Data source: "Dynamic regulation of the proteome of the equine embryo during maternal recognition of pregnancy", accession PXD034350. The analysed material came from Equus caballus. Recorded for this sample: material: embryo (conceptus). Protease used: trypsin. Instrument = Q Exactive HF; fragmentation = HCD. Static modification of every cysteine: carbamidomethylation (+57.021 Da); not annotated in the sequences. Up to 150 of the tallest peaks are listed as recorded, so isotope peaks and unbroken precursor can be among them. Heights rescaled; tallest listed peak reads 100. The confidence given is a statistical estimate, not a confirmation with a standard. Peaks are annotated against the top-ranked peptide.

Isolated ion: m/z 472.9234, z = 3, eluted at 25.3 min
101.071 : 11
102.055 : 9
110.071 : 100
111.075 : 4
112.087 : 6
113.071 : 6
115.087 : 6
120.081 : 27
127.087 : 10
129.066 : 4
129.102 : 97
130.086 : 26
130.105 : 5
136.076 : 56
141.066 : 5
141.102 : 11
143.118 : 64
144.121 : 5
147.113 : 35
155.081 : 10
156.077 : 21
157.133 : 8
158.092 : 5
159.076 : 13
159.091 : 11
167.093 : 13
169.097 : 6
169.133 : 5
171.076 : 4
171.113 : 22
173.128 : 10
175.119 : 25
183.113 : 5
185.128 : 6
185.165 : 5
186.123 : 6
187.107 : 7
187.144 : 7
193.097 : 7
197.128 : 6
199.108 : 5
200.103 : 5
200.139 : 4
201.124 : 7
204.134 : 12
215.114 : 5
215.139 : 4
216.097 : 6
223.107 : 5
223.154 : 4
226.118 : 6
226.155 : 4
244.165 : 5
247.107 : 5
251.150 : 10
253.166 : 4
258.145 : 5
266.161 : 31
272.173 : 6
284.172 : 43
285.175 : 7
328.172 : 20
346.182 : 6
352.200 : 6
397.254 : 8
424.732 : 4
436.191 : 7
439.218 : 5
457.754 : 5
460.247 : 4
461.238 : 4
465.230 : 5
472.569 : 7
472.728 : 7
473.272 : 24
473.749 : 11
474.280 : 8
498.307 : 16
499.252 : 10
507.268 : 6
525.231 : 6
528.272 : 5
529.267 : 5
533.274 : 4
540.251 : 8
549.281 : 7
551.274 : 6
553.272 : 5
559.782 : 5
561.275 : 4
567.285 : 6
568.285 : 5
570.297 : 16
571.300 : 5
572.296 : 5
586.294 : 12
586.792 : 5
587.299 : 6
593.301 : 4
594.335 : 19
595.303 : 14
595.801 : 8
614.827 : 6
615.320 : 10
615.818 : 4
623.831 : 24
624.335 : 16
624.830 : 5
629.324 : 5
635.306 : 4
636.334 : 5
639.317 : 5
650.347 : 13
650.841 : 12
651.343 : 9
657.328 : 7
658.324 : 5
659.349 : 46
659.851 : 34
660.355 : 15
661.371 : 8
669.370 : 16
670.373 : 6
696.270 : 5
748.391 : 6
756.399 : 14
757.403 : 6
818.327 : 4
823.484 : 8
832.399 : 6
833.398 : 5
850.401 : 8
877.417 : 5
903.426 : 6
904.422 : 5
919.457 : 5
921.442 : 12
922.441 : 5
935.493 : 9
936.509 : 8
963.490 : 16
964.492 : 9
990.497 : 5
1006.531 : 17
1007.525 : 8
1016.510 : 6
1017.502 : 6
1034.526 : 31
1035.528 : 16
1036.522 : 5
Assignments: 147.113 [y1], 284.172 [y2], 397.254 [y3], 498.307 [y4], 661.371 [y5], 748.391 [y6], 567.285 [y9++], 623.831 [y10++], 659.349 [y11++], 171.113 [b2], 669.370 [b6], 756.399 [b7], 919.457 [b8], 129.102 [y1-H2O], 130.086 [y1-NH3], 266.161 [y2-H2O], 614.827 [y10-H2O++], 615.320 [y10-NH3++], 650.347 [y11-H2O++], 650.841 [y11-NH3++], 143.118 [a2], 352.200 [int(TLH)], 110.071 [Imm-H], 112.087 [Imm-R-NH3], 136.076 [Imm-Y], 111.075 [Imm-H iso1], 130.105 [y1-H2O iso1], 144.121 [a2 iso1], 285.175 [y2 iso1], 615.818 [y10-NH3++ iso1], 624.335 [y10++ iso1], 651.343 [y11-NH3++ iso1], 659.851 [y11++ iso1], 660.355 [y11++ iso2], 670.373 [b6 iso1], 757.403 [b7 iso1]
Proposed peptide: VALRNDSYTLHK
Confidence in the match: almost certain, 99%
Other possibilities: n/a
Modifications: none
Elemental formula: C62H101N19O19
Monoisotopic mass: 1415.7521 Da
Bonds covered: 9 of 11
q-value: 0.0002
Measured neutral mass: 1415.748 Da